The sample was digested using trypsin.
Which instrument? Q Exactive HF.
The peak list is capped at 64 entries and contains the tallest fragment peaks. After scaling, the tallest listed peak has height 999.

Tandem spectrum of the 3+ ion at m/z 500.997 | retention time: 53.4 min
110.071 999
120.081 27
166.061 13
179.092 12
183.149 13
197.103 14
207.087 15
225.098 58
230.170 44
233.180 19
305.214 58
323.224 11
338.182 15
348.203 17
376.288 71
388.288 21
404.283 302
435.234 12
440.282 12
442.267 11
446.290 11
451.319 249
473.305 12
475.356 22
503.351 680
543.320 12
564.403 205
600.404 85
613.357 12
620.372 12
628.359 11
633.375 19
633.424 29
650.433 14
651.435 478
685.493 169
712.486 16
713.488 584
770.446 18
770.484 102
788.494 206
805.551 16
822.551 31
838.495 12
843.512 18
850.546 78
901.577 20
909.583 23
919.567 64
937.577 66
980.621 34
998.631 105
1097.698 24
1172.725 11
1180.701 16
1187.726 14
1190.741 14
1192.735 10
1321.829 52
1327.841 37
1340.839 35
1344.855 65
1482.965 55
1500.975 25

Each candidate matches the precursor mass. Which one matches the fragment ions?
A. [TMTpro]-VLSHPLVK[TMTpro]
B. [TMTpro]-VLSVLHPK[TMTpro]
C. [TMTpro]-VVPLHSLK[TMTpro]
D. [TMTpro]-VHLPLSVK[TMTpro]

The answer is C. Matched b and y ions by option: 4 for A, 3 for B, 13 for C and 3 for D.

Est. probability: 0.99
Fragment assignments: 110.07 = Imm-H | 197.10 = int(HS-CO) | 207.09 = int(HS-H2O) | 225.10 = int(HS) | 305.21 = tag ion | 338.18 = int(LHS) | 348.20 = int(PLH) | 376.29 = a1 | 404.28 = b1 | 435.23 = int(PLHS) | 451.32 = y1 | 475.36 = a2 | 503.35 = b2 | 564.40 = y2 | 600.40 = b3 | 633.42 = y3-H2O | 651.44 = y3 | 685.49 = a4 | 713.49 = b4 | 770.48 = y4-H2O | 788.49 = y4 | 822.55 = a5 | 850.55 = b5 | 901.58 = y5 | 909.58 = a6 | 919.57 = b6-H2O | 937.58 = b6 | 980.62 = y6-H2O | 998.63 = y6 | 1097.70 = y7 | 1500.98 = precursor